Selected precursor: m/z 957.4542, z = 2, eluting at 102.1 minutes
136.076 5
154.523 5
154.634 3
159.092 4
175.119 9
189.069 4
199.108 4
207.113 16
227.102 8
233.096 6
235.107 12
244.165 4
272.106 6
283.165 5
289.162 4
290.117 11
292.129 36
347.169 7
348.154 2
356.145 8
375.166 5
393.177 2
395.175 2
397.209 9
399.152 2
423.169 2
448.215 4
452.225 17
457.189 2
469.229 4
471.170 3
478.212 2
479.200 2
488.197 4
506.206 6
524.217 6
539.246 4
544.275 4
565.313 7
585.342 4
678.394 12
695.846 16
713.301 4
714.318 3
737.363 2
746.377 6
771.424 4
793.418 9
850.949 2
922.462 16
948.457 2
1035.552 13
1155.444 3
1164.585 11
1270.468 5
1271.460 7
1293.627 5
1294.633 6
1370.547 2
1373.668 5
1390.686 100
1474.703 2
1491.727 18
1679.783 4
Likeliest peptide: SFGMTPEEIEDLIYNR
Assignment confidence: 0.99
Chemical formula: C84H128N20O29S | Calculated mass: 1912.8877 Da | Intensity explained: 80% | Bond coverage: 14 of 15 | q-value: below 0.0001 | Precursor neutral mass: 1912.894 Da
Fragment ions:
136.076 5 imm Y
154.523 5 n/a
154.634 3 n/a
159.092 4 n/a
175.119 9 y1+
189.069 4 GM internal
199.108 4 TP internal
207.113 16 a2+
227.102 8 PE internal
233.096 6 MT internal
235.107 12 b2+
244.165 4 n/a
272.106 6 GMT-H2O internal
283.165 5 n/a
289.162 4 y2+
290.117 11 GMT internal
292.129 36 b3+
347.169 7 n/a
348.154 2 n/a
356.145 8 PEE internal
375.166 5 n/a
393.177 2 n/a
395.175 2 a4+
397.209 9 n/a
399.152 2 n/a
423.169 2 b4+
448.215 4 n/a
452.225 17 y3+
457.189 2 TPEE internal
469.229 4 PEEI internal
471.170 3 n/a
478.212 2 n/a
479.200 2 n/a
488.197 4 n/a
506.206 6 b5-H2O+
524.217 6 b5+
539.246 4 n/a
544.275 4 n/a
565.313 7 y4+
585.342 4 n/a
678.394 12 y5+
695.846 16 y11++
713.301 4 PEEIED internal
714.318 3 n/a
737.363 2 y12-H2O++
746.377 6 y12++
771.424 4 n/a
793.418 9 y6+
850.949 2 n/a
922.462 16 y7+
948.457 2 n/a
1035.552 13 y8+
1155.444 3 n/a
1164.585 11 y9+
1270.468 5 n/a
1271.460 7 n/a
1293.627 5 y10+
1294.633 6 y10+ iso1
1370.547 2 n/a
1373.668 5 y11-NH3+
1390.686 100 y11+
1474.703 2 y12-NH3+
1491.727 18 y12+
1679.783 4 y14+

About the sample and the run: Material from Paracoccus denitrificans SD1 was analysed. Conditions of this sample: material: cells. The digest was prepared with trypsin. MS instrument: Orbitrap Exploris 480 | fragmentation: HCD.